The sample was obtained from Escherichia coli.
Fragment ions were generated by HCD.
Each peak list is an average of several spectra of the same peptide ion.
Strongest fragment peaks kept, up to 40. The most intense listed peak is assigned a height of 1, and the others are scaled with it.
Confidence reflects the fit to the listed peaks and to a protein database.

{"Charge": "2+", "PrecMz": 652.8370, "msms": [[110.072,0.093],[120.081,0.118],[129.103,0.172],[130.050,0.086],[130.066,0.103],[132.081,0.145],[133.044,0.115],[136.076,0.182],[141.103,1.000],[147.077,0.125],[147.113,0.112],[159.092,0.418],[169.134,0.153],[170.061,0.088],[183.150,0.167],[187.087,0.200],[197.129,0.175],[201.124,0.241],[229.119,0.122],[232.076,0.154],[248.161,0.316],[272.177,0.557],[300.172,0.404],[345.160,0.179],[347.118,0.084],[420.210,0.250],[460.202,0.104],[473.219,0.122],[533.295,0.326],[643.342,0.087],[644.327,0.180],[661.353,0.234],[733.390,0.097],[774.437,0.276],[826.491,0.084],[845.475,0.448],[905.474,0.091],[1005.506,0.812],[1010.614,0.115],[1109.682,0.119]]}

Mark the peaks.
y1 +K at 147.113, y2 +T at 248.161, y4 +GD at 420.210, y5 +L at 533.295, y6 +Q at 661.353, y7 +I at 774.437, y8 +A at 845.475, y9 +C[+57.0215] at 1005.506, b2 +IW at 300.172, b3 +C[+57.0215] at 460.202, b5 +AI at 644.327, y1-H2O at 129.103, y6-H2O at 643.342, a2 at 272.177, internal C[+57.0215]A at 232.076, internal C[+57.0215]AI at 345.160, internal WC[+57.0215] at 347.118, internal C[+57.0215]AIQ at 473.219, C(cam) immonium at 133.044, W immonium at 159.092

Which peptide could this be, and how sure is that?
IWC[+57.0215]AIQLGDTK (99%)